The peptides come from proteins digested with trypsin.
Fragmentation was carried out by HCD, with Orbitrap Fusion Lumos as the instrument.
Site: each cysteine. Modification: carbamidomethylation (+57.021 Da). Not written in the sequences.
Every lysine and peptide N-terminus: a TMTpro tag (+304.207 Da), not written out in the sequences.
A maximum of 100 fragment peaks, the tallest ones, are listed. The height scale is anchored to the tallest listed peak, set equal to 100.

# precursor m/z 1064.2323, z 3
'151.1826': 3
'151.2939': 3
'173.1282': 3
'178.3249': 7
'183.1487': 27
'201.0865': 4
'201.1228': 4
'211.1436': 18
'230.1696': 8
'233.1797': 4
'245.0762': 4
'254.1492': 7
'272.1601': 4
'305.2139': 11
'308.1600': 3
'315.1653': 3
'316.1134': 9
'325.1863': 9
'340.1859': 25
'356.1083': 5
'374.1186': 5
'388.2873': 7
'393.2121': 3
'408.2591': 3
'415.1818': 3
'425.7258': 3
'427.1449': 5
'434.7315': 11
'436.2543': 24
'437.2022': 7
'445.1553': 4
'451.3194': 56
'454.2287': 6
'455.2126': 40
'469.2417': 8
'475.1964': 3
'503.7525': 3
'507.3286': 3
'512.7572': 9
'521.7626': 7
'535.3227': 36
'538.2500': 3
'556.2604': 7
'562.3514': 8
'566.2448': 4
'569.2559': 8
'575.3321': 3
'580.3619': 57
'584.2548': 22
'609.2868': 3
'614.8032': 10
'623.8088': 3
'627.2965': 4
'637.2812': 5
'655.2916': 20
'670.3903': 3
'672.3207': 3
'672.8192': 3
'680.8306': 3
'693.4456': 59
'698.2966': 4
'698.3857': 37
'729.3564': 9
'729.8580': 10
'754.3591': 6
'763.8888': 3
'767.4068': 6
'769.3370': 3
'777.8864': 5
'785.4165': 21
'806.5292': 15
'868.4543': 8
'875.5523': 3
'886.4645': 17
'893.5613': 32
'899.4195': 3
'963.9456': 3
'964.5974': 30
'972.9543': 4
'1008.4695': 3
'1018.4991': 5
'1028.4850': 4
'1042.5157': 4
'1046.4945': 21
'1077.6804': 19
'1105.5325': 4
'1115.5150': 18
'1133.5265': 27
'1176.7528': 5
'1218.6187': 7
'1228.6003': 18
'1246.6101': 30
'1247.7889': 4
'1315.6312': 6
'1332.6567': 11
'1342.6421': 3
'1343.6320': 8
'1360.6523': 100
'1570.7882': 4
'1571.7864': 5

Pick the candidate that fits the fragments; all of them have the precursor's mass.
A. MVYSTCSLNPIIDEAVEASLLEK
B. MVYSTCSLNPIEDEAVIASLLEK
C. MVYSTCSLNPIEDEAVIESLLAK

Answer: B
Compare the matched b and y ions: 16 for A, 19 for B and 15 for C.

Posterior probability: 0.99
Ions assigned: {"b9+": 1360.6523, "y3+": 693.4456, "y2+": 580.3619, "y1+": 451.3194, "internal PIED": 455.2126, "b3+": 698.3857, "b2+": 535.3227, "y5+": 893.5613, "b8+": 1246.6101, "y6+": 964.5974, "internal PI-CO": 183.1487, "b7+": 1133.5265, "internal PIE": 340.1859, "b1+": 436.2543, "internal PIEDE": 584.2548, "b6+": 1046.4945, "b4+": 785.4165, "internal PIEDEA": 655.2916, "y7+": 1077.6804, "b8-H2O+": 1228.6003, "b7-H2O+": 1115.5150, "internal PI": 211.1436, "b5+": 886.4645, "y4+": 806.5292, "a9+": 1332.6567, "cleaved tag": 305.2139, "internal LNP": 325.1863, "internal DEA": 316.1134, "y2-H2O+": 562.3514, "b9-NH3+": 1343.6320, "b5-H2O+": 868.4543, "a8+": 1218.6187, "internal IAS-H2O": 254.1492, "internal NPIE": 454.2287, "b4-H2O+": 767.4068, "internal EDE": 374.1186, "a6+": 1018.4991, "y8+": 1176.7528, "internal EDE-H2O": 356.1083, "b11+ M+1": 1571.7864, "a7+": 1105.5325, "internal SL": 201.1228, "b6-H2O+": 1028.4850, "internal EDEA": 445.1553, "y9+": 1247.7889, "internal ED": 245.0762, "b11+": 1570.7882, "internal EA": 201.0865, "internal IAS": 272.1601, "internal SLN": 315.1653, "y5-H2O+": 875.5523, "internal DEAV": 415.1818, "a3+": 670.3903, "a1+": 408.2591, "a2+": 507.3286, "internal CSLN": 475.1964, "internal SL-CO": 173.1282, "b9-H2O+": 1342.6421}